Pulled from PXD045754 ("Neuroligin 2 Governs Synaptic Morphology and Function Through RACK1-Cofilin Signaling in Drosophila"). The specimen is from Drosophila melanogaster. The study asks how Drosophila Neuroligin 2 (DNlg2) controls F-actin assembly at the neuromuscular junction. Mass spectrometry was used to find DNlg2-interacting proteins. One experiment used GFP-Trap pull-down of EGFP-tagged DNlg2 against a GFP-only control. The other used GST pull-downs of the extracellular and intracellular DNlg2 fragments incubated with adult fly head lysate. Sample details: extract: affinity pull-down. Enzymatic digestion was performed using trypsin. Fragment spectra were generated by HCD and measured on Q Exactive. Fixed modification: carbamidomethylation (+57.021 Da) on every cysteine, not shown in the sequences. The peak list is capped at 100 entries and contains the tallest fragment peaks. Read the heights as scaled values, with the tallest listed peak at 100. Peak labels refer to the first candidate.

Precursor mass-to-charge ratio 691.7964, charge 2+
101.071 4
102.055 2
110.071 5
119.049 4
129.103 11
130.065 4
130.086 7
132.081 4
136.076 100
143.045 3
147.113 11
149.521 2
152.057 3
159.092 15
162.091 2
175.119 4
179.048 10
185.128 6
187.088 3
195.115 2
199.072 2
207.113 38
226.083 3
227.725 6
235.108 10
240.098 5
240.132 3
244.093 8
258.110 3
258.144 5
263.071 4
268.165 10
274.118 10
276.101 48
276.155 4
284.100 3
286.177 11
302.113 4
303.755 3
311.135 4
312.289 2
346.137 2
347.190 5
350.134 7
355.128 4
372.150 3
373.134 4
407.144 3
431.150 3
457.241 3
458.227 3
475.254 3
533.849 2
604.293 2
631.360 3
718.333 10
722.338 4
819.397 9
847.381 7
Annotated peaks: y1 = 147.113; y2 = 276.155; y3 = 347.190; y4 = 475.254; y5 = 604.293; y6 = 718.333; y7 = 847.381; b2 = 235.108; b3 = 350.134; y1-H2O = 129.103; y1-NH3 = 130.086; y2-H2O = 258.144; y4-H2O = 457.241; y4-NH3 = 458.227; a2 = 207.113; internal EN-H2O = 226.083; internal EQ-H2O = 240.098; internal EN = 244.093; internal EQ = 258.110; internal DW-CO = 274.118; internal DW = 302.113; internal NEQ = 372.150; internal ENE = 373.134; imm(Q) = 101.071; imm(E) = 102.055; imm(Y) = 136.076; imm(W) = 159.092
Leading candidate: YADWENEQAEK (prob. 0.99)
PTMs: none
Molecular formula: C60H83N15O23
Calculated monoisotopic mass: 1381.5786 Da
Precursor error: -0.3 ppm
Intensity explained: 62%
Backbone bonds with an ion: 9 of 10
Order not shown by the fragments: Y1-A2